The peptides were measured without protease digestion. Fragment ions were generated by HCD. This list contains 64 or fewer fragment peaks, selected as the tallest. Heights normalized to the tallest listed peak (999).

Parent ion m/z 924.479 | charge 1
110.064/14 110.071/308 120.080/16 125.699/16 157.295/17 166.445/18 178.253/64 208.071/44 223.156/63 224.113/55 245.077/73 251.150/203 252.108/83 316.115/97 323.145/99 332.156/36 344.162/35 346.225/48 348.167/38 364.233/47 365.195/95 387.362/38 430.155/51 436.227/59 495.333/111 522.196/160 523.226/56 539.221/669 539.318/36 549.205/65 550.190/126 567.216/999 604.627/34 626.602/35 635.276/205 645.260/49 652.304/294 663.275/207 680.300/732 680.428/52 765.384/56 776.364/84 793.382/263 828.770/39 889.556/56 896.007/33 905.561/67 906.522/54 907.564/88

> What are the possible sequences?
DEANHLLL
Match probability: 99%

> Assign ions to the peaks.
110.07 [imm. H], 223.16 [int HL-CO], 224.11 [int NH-CO], 245.08 [b2], 251.15 [int HL], 252.11 [int NH], 316.12 [b3], 323.15 [int ANH], 364.23 [int HLL], 365.20 [int NHL], 430.16 [b4], 436.23 [int ANHL], 495.33 [y4], 539.22 [a5], 549.21 [b5-H2O], 550.19 [b5-NH3], 567.22 [b5], 652.30 [a6], 663.28 [b6-NH3], 680.30 [b6], 765.38 [a7], 776.36 [b7-NH3], 793.38 [b7]

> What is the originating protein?
T-complex protein 1 subunit epsilon (CCT5, P48643), residues 308 to 315.

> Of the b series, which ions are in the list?
b2, b3, b4, b5, b6 and b7.

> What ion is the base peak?
At m/z 567.216 the ion is b5, which denotes the first 5 residues (DEANH), charge 1+.